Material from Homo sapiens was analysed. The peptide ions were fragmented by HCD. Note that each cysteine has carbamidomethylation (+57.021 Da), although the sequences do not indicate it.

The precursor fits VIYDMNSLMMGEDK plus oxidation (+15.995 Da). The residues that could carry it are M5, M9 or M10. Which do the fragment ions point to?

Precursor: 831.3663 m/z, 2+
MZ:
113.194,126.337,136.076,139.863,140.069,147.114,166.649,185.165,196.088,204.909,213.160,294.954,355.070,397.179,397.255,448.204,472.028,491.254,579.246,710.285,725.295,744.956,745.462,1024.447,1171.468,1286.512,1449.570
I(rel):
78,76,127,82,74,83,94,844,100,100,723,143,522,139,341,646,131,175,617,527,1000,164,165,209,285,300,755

The location is M5: VIYDM[+15.9949]NSLMMGEDK. M5 accounts for y6 at 710.285 and y9 at 1024.447, which M9 cannot do. Modification at M5 explains y5 at 579.246, y6 at 710.285 and y9 at 1024.447; modification at M10 does not.

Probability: 99%
Matched peaks: 147.114 (y1) | 448.204 (y4) | 579.246 (y5) | 710.285 (y6) | 1024.447 (y9) | 1171.468 (y10) | 1286.512 (y11) | 1449.570 (y12) | 725.295 (y12^2) | 213.160 (b2) | 491.254 (b4) | 185.165 (a2) | 136.076 (imm. Y)